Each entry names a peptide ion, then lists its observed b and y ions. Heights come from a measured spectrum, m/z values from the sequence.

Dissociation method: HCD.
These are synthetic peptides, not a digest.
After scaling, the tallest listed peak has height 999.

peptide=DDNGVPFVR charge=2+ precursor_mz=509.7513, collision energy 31
(518.309, 999) y4
(402.126, 220) b4
(175.119, 153) y1
(674.398, 104) y6
(231.061, 100) b2
(788.441, 94) y7
(617.377, 47) y5
(259.658, 47) y4^2
(345.104, 27) b3
(274.187, 22) y2
(421.256, 14) y3
(501.194, 7) b5
(309.192, 5) y5^2
(452.238, 2) y8^2

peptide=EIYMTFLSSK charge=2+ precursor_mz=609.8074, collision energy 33
(682.377, 999) y6
(976.481, 821) y8
(813.417, 714) y7
(321.177, 552) y3
(581.329, 379) y5
(434.261, 329) y4
(243.134, 301) b2
(234.145, 172) y2
(147.113, 147) y1
(406.197, 50) b3
(1089.565, 21) y9

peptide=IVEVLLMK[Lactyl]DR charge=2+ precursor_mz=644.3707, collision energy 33
(1075.582, 999) y8
(847.471, 871) y6
(734.387, 761) y5
(213.160, 634) b2
(621.302, 628) y4
(342.202, 618) b3
(946.539, 418) y7
(175.119, 294) y1
(490.262, 209) y3
(441.271, 199) b4
(1174.650, 130) y9
(290.146, 88) y2
(554.355, 66) b5
(367.697, 19) y5^2

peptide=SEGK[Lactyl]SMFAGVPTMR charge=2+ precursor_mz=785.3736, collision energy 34
(1096.528, 999) y10
(504.260, 834) y4
(878.455, 551) y8
(731.387, 437) y7
(660.350, 392) y6
(1009.496, 344) y9
(175.119, 314) y1
(217.082, 157) b2
(1353.665, 100) y12
(474.219, 82) b4
(274.103, 43) b3
(603.328, 32) y5
(1296.644, 27) y11
(420.184, 17) b7^2